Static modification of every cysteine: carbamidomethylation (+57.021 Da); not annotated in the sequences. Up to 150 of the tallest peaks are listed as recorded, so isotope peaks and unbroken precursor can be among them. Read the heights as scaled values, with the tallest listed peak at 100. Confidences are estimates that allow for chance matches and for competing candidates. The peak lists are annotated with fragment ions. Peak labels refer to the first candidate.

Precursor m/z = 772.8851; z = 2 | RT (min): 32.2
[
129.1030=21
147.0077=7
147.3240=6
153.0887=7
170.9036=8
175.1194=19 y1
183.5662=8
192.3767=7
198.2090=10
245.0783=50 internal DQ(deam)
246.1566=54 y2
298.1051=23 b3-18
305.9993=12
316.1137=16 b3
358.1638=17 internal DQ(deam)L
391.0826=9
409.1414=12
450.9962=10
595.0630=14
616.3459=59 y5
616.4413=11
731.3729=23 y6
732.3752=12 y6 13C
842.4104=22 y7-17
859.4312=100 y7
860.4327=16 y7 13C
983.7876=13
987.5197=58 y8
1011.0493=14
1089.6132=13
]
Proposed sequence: EADQ(deam)LKQDLQEAR [0.98]
PTMs: deamidation on Q4 | Cleavages seen: 7 of 12 | Species: Homo sapiens

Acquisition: Species: Homo sapiens. Digestion was done with trypsin. Spectra were acquired by HCD fragmentation.